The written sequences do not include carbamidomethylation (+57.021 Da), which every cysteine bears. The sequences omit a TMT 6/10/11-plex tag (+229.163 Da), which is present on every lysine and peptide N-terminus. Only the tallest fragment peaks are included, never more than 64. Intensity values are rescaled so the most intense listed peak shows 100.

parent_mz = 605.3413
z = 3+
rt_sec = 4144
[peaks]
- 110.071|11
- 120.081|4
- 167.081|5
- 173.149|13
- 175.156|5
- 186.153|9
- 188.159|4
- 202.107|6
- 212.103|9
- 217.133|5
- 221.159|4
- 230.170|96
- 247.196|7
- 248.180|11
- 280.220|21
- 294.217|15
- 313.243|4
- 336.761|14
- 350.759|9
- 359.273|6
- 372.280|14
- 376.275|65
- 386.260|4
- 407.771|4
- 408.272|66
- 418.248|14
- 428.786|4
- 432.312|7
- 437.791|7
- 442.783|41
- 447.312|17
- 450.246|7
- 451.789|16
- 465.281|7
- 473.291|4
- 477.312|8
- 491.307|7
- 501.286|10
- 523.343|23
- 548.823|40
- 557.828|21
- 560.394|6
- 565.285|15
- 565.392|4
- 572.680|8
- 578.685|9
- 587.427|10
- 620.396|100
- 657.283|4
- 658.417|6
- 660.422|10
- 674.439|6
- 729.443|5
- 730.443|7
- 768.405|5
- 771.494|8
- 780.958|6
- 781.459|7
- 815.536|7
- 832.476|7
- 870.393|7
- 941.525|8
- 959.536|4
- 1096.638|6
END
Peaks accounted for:
- y1, 376.275
- y2, 523.343
- y3, 620.396
- y5, 832.476
- b1, 587.427
- b1^2+, 294.217
- b2^2+, 350.759
- b3, 815.536
- b3^2+, 408.272
- b4-H3PO4^2+, 442.783
- b5-H3PO4^2+, 491.307
- b6-H3PO4, 1096.638
- b6-H3PO4^2+, 548.823
- precursor-H3PO4^3+, 572.680
- Imm-F, 120.081
- tag ion, 230.170
Best hit: KLDS(+79.97)PDPFK [very strong]
Calculated monoisotopic mass: 1812.9995 Da | Bonds covered: 7 of 8 | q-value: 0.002 | Protein match: Epidermal growth factor receptor substrate 15 (EPS15, P42566) | Location: 793-801 | Species: Homo sapiens | Neutral mass: 1813.002 Da | Order not fixed by the main ion series: P5-D6

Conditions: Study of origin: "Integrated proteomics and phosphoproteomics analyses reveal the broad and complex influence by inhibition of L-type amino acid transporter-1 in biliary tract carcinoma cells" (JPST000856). The sample was prepared from Homo sapiens. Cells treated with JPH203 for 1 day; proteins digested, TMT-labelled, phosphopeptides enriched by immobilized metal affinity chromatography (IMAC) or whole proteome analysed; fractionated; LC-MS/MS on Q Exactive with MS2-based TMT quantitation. Proteolysis was carried out with trypsin. MS instrument: Q Exactive.